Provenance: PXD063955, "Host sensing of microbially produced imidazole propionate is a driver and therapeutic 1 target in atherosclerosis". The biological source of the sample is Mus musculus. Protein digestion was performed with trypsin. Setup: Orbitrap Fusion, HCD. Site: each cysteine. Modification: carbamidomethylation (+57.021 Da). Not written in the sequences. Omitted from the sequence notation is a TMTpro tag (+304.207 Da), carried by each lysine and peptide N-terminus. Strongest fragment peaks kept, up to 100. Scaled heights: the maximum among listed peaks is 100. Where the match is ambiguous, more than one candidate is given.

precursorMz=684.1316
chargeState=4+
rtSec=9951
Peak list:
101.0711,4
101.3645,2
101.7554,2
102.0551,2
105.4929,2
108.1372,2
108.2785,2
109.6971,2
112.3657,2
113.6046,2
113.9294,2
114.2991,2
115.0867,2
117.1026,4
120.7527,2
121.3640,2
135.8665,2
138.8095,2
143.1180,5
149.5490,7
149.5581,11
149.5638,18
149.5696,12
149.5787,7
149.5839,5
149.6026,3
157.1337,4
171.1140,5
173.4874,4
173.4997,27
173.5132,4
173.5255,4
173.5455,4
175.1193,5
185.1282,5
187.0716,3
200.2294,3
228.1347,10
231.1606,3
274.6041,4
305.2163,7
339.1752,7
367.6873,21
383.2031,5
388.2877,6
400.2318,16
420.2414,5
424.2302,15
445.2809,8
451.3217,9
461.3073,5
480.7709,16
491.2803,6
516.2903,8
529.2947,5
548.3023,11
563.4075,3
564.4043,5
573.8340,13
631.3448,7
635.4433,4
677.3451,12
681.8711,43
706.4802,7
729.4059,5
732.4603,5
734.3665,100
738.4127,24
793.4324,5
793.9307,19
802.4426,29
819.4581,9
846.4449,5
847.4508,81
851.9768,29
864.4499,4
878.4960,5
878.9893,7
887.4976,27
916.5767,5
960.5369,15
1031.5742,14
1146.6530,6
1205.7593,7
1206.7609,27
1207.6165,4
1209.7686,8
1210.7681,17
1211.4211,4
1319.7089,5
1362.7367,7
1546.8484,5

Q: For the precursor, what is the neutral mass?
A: 2732.497 Da, which is the difference m/z − 1.00728 multiplied by 4.

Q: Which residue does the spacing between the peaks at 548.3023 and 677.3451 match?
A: Delta = 129.0428; match: glutamate (E) (residue mass 129.0426).

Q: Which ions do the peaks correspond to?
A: 175.1193 is y1; 400.2318 is y3; 445.2809 is y5^2; 1146.6530 is y7; 573.8340 is y7^2; 631.3448 is y8^2; 1362.7367 is y9; 681.8711 is y9^2; 738.4127 is y10^2; 802.4426 is y11^2; 851.9768 is y12^2; 887.4976 is y13^2; 729.4059 is y17^3; 420.2414 is b1; 491.2803 is b2; 548.3023 is b3; 677.3451 is b4; 734.3665 is b5; 847.4508 is b6; 960.5369 is b7; 1031.5742 is b8; 383.2031 is y3-NH3; 793.4324 is y11-H2O^2; 793.9307 is y11-NH3^2; 878.4960 is y13-H2O^2; 878.9893 is y13-NH3^2; 819.4581 is a6; 143.1180 is internal GL-CO; 157.1337 is internal LA-CO; 171.1140 is internal GL; 185.1282 is internal LA; 187.0716 is internal GE; 228.1347 is internal VQ; 101.0711 is immonium Q; 102.0551 is immonium E; 305.2163 is intact tag

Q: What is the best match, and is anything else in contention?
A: DAGEGLLAVQITDQEGKPQR
Probability: 99%

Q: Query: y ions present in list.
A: y1, y3, y5, y7, y8, y9, y10, y11, y12, y13 and y17.

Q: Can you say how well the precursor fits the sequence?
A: The deviation from the calculated m/z of 684.1311 is +0.7 ppm.

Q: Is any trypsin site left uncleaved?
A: No missed cleavages.